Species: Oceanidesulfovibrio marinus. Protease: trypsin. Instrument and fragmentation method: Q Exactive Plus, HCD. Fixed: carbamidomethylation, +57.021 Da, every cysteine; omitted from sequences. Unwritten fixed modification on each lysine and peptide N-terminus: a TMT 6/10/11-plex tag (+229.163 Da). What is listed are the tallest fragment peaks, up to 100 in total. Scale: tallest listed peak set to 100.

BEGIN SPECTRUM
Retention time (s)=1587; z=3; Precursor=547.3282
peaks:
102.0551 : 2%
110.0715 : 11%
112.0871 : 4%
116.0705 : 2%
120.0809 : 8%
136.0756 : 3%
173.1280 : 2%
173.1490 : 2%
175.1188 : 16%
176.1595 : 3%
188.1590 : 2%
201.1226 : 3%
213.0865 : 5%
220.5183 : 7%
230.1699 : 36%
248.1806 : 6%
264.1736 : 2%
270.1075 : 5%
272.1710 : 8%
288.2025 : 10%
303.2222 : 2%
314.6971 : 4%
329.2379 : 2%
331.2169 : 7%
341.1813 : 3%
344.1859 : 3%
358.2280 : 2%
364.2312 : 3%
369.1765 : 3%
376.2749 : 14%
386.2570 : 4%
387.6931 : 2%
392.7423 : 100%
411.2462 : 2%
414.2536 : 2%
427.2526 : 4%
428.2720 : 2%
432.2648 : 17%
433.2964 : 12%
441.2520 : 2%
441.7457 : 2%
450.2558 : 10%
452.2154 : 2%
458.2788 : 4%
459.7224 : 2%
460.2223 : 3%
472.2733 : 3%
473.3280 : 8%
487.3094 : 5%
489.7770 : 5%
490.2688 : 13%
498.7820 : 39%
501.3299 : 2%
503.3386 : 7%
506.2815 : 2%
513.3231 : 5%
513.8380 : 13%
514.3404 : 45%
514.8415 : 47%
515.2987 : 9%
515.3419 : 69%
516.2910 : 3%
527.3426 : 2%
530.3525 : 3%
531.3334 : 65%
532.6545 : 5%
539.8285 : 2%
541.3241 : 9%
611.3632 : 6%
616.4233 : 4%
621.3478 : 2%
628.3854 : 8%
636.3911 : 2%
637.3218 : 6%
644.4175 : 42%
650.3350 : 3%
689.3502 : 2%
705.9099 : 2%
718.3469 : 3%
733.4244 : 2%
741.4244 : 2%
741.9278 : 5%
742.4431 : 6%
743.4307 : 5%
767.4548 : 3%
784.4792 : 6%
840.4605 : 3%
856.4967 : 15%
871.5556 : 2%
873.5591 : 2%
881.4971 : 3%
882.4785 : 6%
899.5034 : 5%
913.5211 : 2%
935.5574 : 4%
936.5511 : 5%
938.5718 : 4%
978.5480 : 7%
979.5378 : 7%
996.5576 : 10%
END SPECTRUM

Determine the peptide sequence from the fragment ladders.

The precursor ion at m/z 547.3282 carries charge 3+, so its neutral mass is 1638.963 Da.

From the C-terminus, the y series, with water plus one proton (19.018) as its origin:
y1 175.1188: +156.1010 = R
y2 272.1710: +97.0522 = P
y3 428.2720: +156.1010 = R
y4 527.3426: +99.0706 = V
y5 628.3854: +101.0428 = T
y 784.4792: +156.0938 = a gap that fits R, or G + V (order open)
y 899.5034: +115.0242 = a gap consistent with D
y 996.5576: +97.0542 = P
Mass difference, last y ion to MH+: 643.41 = a gap of unknown composition

b ions in order from the N-terminus, measured from a proton (1.007):
b1 331.2169: +330.2096 = T with the terminal +229.16
b2 432.2648: +101.0479 = T
b3 531.3334: +99.0686 = V
b4 644.4175: +113.0841 = L/I
b6 856.4967: +212.0792 = a gap that fits D + P (order open)
b7 913.5211: +57.0244 = G

Given the precursor mass, the b ion at 913.5211 and the y ion at 628.3854 break bonds that are 99.07 apart: V

Partial sequence: TTVLP[gap 115.0242]GVTVRPR. Read L as L or I.

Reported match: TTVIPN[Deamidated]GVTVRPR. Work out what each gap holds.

115.0242 Da is N[Deamidated], whose residues add up to 115.027.
The peptide's calculated mass is 1638.962 Da.

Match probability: 99%
Peaks accounted for:
y1 175.1188
y2 272.1710
y3 428.2720
y4 527.3426
y4^2+ 264.1736
y5 628.3854
y5^2+ 314.6971
y6^2+ 364.2312
y7 784.4792
y7^2+ 392.7423
y8 899.5034
y8^2+ 450.2558
y9 996.5576
y9^2+ 498.7820
b1 331.2169
b2 432.2648
b3 531.3334
b4 644.4175
b6 856.4967
b7 913.5211
b12^2+ 733.4244
y3-NH3 411.2462
y5-NH3 611.3632
y7-NH3 767.4548
y8-H2O 881.4971
y8-NH3 882.4785
y8-H2O^2+ 441.2520
y8-NH3^2+ 441.7457
y9-H2O 978.5480
y9-NH3 979.5378
y9-H2O^2+ 489.7770
y9-NH3^2+ 490.2688
b2-H2O 414.2536
b3-H2O 513.3231
a1 303.2222
a3 503.3386
a4 616.4233
p-H2O^3+ 541.3241
int TV-CO 173.1280
int TV 201.1226
int PN[Deamidated] 213.0865
int PN[Deamidated]G 270.1075
int PN[Deamidated]GV 369.1765
imm(R-NH3) 112.0871
cleaved tag 230.1699